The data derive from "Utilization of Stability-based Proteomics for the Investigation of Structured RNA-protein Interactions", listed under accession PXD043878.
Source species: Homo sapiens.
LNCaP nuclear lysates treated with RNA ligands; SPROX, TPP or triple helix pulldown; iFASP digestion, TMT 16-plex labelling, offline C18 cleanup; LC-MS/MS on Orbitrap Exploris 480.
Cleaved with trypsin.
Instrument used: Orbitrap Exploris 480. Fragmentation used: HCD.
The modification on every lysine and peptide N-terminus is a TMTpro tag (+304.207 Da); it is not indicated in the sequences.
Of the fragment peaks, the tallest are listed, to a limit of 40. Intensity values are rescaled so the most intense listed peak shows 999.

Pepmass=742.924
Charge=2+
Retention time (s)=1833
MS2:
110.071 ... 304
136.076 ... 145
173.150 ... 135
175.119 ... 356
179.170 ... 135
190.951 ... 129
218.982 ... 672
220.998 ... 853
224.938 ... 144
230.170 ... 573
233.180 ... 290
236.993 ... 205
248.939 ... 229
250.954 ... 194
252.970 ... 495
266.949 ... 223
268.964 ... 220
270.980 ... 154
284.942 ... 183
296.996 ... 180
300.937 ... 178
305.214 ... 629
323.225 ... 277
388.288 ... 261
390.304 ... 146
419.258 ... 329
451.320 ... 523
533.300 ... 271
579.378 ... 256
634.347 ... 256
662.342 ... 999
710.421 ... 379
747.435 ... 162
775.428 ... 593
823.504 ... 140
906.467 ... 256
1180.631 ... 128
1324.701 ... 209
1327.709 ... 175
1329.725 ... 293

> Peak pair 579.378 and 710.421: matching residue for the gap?
The distance between the peaks is 131.043, which fits the residue mass of methionine (M), 131.040.

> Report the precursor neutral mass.
1483.833 Da, obtained as 2 × (m/z − 1.00728).

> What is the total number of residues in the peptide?
It has 7 residues.

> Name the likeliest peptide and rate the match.
NNELMQK
Probability: 0.99

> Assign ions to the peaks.
- 305.214: intact tag
- 419.258: b1
- 451.320: y1
- 533.300: b2
- 579.378: y2
- 634.347: a3
- 662.342: b3
- 710.421: y3
- 747.435: a4
- 775.428: b4
- 823.504: y4
- 906.467: b5